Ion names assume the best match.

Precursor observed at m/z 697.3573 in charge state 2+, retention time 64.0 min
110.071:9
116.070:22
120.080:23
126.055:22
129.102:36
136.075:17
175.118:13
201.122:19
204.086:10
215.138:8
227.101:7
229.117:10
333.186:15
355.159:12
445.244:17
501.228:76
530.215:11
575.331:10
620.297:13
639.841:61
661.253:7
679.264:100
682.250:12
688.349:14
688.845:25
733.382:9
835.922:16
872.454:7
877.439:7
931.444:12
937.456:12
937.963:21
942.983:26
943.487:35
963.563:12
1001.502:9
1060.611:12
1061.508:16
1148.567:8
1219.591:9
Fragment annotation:
175.118: y1
333.186: y3
620.297: y6
733.382: y7
445.244: y8 2+
639.841: y11 2+
229.117: b2
1219.591: b11
872.454: y8-NH3
1001.502: y9-NH3
1148.567: y10-NH3
201.122: a2
688.349: parent-H2O 2+
688.845: parent-NH3 2+
120.080: Imm-F
Peptide matches: {"DIFERIASEASR": "secure"}
Modified residues: none; Formula: C59H96N18O21; Monoisotopic mass: 1392.6997 Da; Precursor mass error: +0.2 ppm; Explained intensity: 32%; Bonds covered: 7 of 11; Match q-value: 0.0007; Neutral mass: 1392.700 Da; Order not fixed by the main ion series: F3-E4, A7-E9, A10-S11

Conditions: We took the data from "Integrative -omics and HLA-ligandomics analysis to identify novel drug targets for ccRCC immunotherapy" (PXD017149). In terms of species, the sample is from Homo sapiens. Conditions of this sample: material: tumor tissue; clinical group: clear cell renal cell carcinoma; extract: HLA class II peptides (Tü39 and L243 immunoprecipitation). No protease was used to prepare these peptides. The instrument in this experiment was LTQ Orbitrap; ions were fragmented by HCD.